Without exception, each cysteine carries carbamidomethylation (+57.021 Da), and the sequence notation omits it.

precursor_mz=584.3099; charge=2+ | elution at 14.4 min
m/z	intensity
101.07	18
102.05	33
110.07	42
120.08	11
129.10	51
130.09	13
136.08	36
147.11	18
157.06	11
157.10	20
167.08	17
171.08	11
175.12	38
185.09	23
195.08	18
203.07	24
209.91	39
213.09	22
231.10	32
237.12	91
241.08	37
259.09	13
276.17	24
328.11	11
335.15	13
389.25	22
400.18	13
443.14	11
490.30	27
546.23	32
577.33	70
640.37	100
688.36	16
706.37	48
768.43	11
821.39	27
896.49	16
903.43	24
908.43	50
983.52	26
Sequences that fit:
* SPSGAQPAPTVR, probability 80%
Observed mass: 1166.605 Da
Peak annotations: y(1) (175.12); y(6) (640.37); y(7) (768.43); y(9) (896.49); y(10) (983.52); b(2) (185.09); b(5) (400.18); b(2)-H2O (167.08); a(2) (157.10); imm(Q) (101.07)

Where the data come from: Source organism: Actinia fragacea. Experimental condition: extract: SDT buffer protein extract, trypsin digest. Protein cleavage by trypsin. Mass spectrometer Q Exactive HF, fragmentation HCD.